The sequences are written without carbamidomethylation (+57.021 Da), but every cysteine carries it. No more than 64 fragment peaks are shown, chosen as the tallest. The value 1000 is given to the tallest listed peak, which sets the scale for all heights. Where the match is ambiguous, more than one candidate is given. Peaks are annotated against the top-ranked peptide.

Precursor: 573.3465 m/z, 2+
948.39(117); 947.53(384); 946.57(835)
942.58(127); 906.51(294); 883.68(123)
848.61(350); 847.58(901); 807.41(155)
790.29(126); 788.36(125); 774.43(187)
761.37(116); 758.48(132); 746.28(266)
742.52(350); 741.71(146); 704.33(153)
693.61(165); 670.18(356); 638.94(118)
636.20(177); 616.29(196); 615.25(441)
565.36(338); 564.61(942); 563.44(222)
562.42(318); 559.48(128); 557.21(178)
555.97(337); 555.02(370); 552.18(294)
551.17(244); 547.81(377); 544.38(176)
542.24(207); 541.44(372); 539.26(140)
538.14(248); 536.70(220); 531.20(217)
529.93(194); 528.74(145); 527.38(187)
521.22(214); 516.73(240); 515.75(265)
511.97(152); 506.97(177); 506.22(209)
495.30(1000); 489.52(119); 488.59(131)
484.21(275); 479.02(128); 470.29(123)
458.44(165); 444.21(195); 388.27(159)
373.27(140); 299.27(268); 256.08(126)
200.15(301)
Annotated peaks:
- y4, 388.27
- y6, 544.38
- y7, 615.25
- y8, 746.28
- y9, 847.58
- y10, 946.57
- y11++, 538.14
- b2, 200.15
- b3, 299.27
- b5, 531.20
- b8, 758.48
- b10, 942.58
- y5-NH3, 470.29
- y6-NH3, 527.38
- precursor-H2O++, 564.61
- y7 iso1, 616.29
- y9 iso1, 848.61
- y10 iso1, 947.53
Possible identities: {"AKVTMAGVAIGK": "very strong"}
Modified residues: none; Molecular formula: C50H92N14O14S; Monoisotopic mass: 1144.6638 Da; Mass error: +12.8 ppm; Share of listed intensity explained: 38%; Backbone bonds with an ion: 8 of 11; Residues whose order the peaks leave open: G7-V8, A9-I10, G11-K12

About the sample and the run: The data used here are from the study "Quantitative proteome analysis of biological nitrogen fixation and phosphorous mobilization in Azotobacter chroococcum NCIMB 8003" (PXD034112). The peptides come from proteins digested with trypsin. Acquisition details: instrument Orbitrap Fusion, fragmentation CID. Fragment masses are of low resolution, good to about 0.5 m/z.